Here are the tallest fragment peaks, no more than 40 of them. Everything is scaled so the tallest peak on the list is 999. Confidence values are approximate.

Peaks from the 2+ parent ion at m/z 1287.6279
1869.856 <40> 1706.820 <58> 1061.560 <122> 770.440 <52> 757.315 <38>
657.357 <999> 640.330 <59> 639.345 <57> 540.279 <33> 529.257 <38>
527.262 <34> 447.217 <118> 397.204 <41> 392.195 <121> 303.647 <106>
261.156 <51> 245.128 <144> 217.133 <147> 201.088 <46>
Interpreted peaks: y2 261.156; y4 447.217; y6 657.357; y7 770.440; y10 1061.560; y16 1706.820; b2 201.088; y6-H2O 639.345; y6-NH3 640.330; b5-H2O 540.279; internal-PF-CO 217.133; internal-PF 245.128; internal-PFF 392.195; internal-PLGE 397.204; internal-PFFYSD 757.315
Shortlist:
* EALPFFYSDLNTDGSFIPLGENK: 0.90
Mods: none; Monoisotopic mass: 2573.2326 Da; Precursor error: +3.4 ppm; Intensity explained: 91%; Bond coverage: 7 of 22; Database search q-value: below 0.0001; Protein's organism: Streptococcus mutans; Order not fixed by the main ion series: E1-A2, L3-Y7, S8-D13, G14-F16, P18-L19, G20-E21, N22-K23

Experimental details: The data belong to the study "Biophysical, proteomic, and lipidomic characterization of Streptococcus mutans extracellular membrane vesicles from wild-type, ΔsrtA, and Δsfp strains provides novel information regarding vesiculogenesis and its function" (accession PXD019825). The sample was sourced from Streptococcus mutans serotype C. Protein digestion was performed with trypsin. The mass spectrometer used for acquisition was Q Exactive HF.